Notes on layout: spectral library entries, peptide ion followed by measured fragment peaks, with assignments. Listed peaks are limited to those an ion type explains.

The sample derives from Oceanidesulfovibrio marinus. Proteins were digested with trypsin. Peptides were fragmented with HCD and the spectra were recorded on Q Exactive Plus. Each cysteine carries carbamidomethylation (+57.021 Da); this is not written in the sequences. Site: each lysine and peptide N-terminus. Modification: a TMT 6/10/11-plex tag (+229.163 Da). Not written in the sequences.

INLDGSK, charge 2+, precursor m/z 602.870
230.170 / 1000 whole tag
315.259 / 234 a1
343.254 / 394 b1
359.249 / 36 y1-NH3
376.275 / 559 y1
429.300 / 38 a2
457.297 / 152 b2
463.308 / 34 y2
502.325 / 28 y3-H2O
520.329 / 659 y3
542.388 / 57 a3
570.379 / 123 b3
593.863 / 143 precursor-H2O^2+
594.357 / 205 precursor-NH3^2+
635.355 / 166 y4
685.409 / 393 b4
748.443 / 82 y5
829.468 / 32 b6
862.483 / 257 y6
Posterior probability: 0.99

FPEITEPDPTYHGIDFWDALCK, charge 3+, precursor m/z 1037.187
110.071 / 474 imm. H
120.081 / 244 imm. F
136.076 / 269 imm. Y
159.091 / 540 imm. W
171.113 / 86 int GI
181.097 / 94 int PT-H2O
199.107 / 138 int PT
213.087 / 122 int PD
227.102 / 117 int PE
230.170 / 814 whole tag
310.140 / 109 int PDP
328.150 / 107 int TEP
349.244 / 188 a1
376.275 / 972 y1
377.238 / 756 b1
423.199 / 96 int HGID
499.230 / 104 int PTYH
536.305 / 334 y2
570.275 / 88 int PEITE
603.331 / 161 b3
649.388 / 184 y3
688.419 / 431 a4
716.420 / 174 b4
720.427 / 556 y4
795.900 / 326 y11^2+
817.466 / 108 b5
828.907 / 154 b12^2+
835.453 / 376 y5
857.419 / 229 b13^2+
877.431 / 98 y12^2+
913.967 / 102 b14^2+
914.468 / 172 b14^2+ isotope
946.508 / 497 b6
967.476 / 95 y14-H2O^2+
971.474 / 303 b15^2+
976.482 / 635 y14^2+
1021.532 / 304 y6
1031.515 / 174 precursor-NH3^3+
1158.585 / 1000 b8
1168.599 / 316 y7
1283.630 / 397 y8
1367.159 / 129 y21^2+
1396.716 / 108 y9
1453.736 / 391 y10
1519.750 / 191 b11
1590.799 / 125 y11
Posterior probability: 0.99

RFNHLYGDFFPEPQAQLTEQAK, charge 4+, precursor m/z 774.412
101.071 / 104 imm. Q
110.071 / 58 imm. H
120.081 / 93 imm. F
136.075 / 58 imm. Y
197.128 / 41 int LT-H2O
198.124 / 86 int PQ-CO
199.108 / 45 int PE-CO
200.102 / 137 int QA
203.102 / 47 int TE-CO
215.138 / 40 int LT
226.118 / 487 int PQ
227.102 / 209 int PE
230.170 / 224 whole tag
231.097 / 60 int TE
297.155 / 244 int PQA
324.155 / 46 int PEP
376.275 / 704 y1
425.213 / 261 int PQAQ
447.312 / 620 y2
449.267 / 41 b5^2+
452.213 / 95 int PEPQ
523.250 / 50 int PEPQA
530.797 / 64 b6^2+
538.300 / 42 int PQAQL
558.345 / 90 y3-NH3
575.371 / 470 y3
616.821 / 398 b8^2+
651.308 / 48 int PEPQAQ
659.997 / 52 b14^3+
671.876 / 45 y10^2+
683.676 / 58 b15^3+
684.012 / 82 b15^3+ isotope
686.400 / 49 y4-H2O
690.356 / 312 b9^2+
704.413 / 339 y4
763.891 / 745 b10^2+
764.053 / 40 b17^3+
788.436 / 38 y5-NH3
805.461 / 469 y5
812.415 / 67 b11^2+
868.429 / 40 b12-NH3^2+
876.938 / 1000 b12^2+
918.545 / 158 y6
989.494 / 159 b14^2+
1025.014 / 111 b15^2+
1046.608 / 53 y7
1089.042 / 166 b16^2+
1117.641 / 43 y8
1232.642 / 56 b8
1526.767 / 65 b10
Posterior probability: 0.99

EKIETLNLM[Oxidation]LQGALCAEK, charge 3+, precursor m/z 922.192
230.170 / 903 whole tag
359.212 / 119 b1
376.275 / 828 y1
479.803 / 142 b4^2+
505.317 / 433 y2
530.324 / 127 b5^2+
576.355 / 598 y3
586.867 / 232 b6^2+
643.889 / 737 b7^2+
700.431 / 867 b8^2+
736.385 / 914 y4
773.949 / 947 b9^2+
830.490 / 358 b10^2+
849.468 / 588 y5
894.523 / 316 b11^2+
900.859 / 228 precursor-CH4SO^3+
901.191 / 457 precursor-CH4SO^3+ isotope
916.518 / 100 precursor-NH3^3+
920.508 / 244 y6
958.546 / 248 b13^2+
977.528 / 1000 y7
1088.560 / 132 y8-NH3
1105.585 / 298 y8
1172.731 / 91 b6
1218.674 / 178 y9
1286.773 / 155 b7
Posterior probability: 0.99